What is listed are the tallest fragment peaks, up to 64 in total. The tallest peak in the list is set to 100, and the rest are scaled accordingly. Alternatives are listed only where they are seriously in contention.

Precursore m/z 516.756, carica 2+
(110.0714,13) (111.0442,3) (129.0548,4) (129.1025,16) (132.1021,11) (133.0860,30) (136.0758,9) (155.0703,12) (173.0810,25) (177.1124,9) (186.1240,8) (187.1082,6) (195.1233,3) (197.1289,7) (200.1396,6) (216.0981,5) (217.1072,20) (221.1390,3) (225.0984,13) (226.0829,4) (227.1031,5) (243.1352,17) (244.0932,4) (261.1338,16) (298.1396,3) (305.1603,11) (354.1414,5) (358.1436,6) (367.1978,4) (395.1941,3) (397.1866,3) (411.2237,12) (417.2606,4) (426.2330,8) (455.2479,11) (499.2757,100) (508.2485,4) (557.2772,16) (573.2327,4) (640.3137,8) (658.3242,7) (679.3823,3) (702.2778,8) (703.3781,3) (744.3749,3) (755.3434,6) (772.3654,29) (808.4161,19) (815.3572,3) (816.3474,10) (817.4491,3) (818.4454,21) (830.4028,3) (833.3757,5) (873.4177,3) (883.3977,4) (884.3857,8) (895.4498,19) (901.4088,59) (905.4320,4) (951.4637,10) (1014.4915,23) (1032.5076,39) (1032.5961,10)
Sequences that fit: {"KAPEMTNEL": "firm, 99%"}
Explained intensity: 35%; Bond coverage: 6 of 8; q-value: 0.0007; Source protein: Deoxynucleotidyltransferase terminal-interacting protein 2 (DNTTIP2, Q5QJE6); Precursor neutral mass: 1031.497 Da
Fragment annotation: {"901.41": "b(8)", "1032.51": "p", "772.37": "b(7)", "243.14": "y(2)-H2O", "557.28": "b(5)", "132.10": "y(1)", "816.35": "y(7)-NH3", "884.39": "b(8)-NH3", "702.28": "int. PEMTNE", "640.31": "b(6)-H2O", "426.23": "b(4)", "658.32": "b(6)", "358.14": "int. PEM", "200.14": "b(2)", "755.34": "b(7)-NH3", "833.38": "y(7)", "883.40": "b(8)-H2O", "573.23": "int. PEMTN", "873.42": "a(8)", "744.37": "a(7)", "298.14": "int. APE", "815.36": "y(7)-H2O"}

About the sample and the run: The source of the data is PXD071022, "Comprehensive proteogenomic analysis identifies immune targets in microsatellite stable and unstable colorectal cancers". The sample is from Homo sapiens. Sample details: material: primary tumor tissue (colon); clinical group: colorectal adenocarcinoma; extract: HLA class I peptides (W6/32 immunoprecipitation). No protease step here; the peptides were measured undigested. Acquisition was done on Orbitrap Ascend.